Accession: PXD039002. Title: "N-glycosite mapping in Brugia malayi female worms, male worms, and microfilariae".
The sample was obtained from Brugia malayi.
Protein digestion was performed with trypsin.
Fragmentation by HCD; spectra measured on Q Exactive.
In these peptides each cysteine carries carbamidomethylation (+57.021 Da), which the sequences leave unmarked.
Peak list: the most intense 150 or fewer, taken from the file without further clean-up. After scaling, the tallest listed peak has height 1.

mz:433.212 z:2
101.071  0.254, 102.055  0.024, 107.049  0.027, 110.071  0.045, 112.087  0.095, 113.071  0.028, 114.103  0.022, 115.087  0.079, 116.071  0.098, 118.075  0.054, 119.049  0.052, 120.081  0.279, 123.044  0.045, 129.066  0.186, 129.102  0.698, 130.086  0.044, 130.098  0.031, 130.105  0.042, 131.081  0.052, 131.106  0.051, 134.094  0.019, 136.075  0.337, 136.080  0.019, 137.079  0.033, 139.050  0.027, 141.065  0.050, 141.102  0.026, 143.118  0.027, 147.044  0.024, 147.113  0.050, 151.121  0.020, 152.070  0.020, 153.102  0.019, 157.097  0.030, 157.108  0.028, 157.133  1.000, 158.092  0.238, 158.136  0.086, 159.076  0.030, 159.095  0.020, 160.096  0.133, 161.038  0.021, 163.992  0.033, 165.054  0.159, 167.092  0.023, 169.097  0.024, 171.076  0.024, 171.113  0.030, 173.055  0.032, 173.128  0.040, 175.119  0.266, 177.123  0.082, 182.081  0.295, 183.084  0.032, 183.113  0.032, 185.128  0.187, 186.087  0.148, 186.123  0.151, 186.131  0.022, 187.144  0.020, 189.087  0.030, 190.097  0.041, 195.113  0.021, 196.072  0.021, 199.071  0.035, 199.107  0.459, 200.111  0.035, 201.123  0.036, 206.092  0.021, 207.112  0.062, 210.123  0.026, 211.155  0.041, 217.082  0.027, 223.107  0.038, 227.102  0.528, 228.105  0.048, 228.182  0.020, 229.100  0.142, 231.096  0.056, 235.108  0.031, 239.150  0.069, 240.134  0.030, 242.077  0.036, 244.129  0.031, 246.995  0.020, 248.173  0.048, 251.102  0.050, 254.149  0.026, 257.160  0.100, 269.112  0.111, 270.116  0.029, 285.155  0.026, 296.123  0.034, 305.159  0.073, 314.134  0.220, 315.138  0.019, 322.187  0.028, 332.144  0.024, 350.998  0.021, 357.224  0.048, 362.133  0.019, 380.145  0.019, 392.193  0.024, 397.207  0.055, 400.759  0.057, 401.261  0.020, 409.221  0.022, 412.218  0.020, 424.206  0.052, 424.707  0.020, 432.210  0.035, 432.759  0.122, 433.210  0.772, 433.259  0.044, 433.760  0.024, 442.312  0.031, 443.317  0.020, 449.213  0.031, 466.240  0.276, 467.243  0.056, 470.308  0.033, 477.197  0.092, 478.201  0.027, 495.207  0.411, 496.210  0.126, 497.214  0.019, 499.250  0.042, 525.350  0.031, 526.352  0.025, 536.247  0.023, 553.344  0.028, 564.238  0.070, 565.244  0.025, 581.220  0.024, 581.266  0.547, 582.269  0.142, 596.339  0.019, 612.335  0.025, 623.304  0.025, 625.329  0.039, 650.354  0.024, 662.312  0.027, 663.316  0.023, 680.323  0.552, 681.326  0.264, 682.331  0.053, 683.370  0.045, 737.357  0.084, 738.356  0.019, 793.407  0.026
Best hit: GAGVN[Deamidated]GSFR (0.99)
Intensity explained: 29%
Backbone bonds with an ion: 7 of 8
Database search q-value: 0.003
Neutral mass: 864.409 Da
Order not fixed by the main ion series: G1-A2
Peak assignments:
a2: 101.071
imm R-17: 112.087
imm F: 120.081
b2: 129.066
y1-18: 157.108
a3: 158.092
a3 M+1: 159.095
y1: 175.119
b3: 186.087
a4: 257.160
b4: 285.155
y2-17: 305.159
y2: 322.187
y3-17: 392.193
y3: 409.221
parent-18^2: 424.206
parent-18^2 M+1: 424.707
parent^2: 433.210
y4-17: 449.213
y4: 466.240
y4 M+1: 467.243
y5-17: 564.238
y5-17 M+1: 565.244
y5: 581.266
y5 M+1: 582.269
y7: 737.357
y7 M+1: 738.356